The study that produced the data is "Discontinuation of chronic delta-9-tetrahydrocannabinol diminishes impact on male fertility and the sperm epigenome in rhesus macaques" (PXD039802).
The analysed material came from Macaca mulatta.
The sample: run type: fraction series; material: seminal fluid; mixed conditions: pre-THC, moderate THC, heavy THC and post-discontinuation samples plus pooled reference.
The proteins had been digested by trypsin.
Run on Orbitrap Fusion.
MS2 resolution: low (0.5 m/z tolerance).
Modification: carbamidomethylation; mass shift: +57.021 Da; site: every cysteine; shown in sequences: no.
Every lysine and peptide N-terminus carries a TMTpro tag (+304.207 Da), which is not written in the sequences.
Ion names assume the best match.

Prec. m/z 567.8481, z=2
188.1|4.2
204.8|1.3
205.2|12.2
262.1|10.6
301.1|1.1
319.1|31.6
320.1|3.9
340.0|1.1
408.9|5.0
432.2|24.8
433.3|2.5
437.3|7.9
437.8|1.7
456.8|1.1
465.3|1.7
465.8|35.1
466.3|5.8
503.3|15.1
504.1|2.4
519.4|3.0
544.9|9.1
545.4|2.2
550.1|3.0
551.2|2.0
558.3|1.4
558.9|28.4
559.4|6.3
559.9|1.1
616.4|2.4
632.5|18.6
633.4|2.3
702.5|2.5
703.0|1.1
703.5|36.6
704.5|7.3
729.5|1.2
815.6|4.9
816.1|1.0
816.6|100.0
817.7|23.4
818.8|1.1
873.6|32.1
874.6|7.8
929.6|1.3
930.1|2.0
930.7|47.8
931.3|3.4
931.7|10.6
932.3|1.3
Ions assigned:
y(1)+ +W	205.2
y(2)+ +G	262.1
y(3)+ +G	319.1
y(4)+ +I	432.2
y(5)+ +A	503.3
y(6)+ +L	616.4
b(2)+ +TL	519.4
b(3)+ +L	632.5
b(4)+ +A	703.5
b(5)+ +I	816.6
b(6)+ +G	873.6
b(7)+ +G	930.7
y(1)-NH3+	188.1
precursor-H2O++	558.9
y(4)+ isotope	433.3
y(5)+ isotope	504.1
b(3)+ isotope	633.4
b(4)+ isotope	704.5
b(5)+ isotope	817.7
b(6)+ isotope	874.6
Match: TLLAIGGW (almost certain)
Formula: C48[13C]7H88N10[15N]2O13; Precursor error: +4.1 ppm; Matched intensity: 77%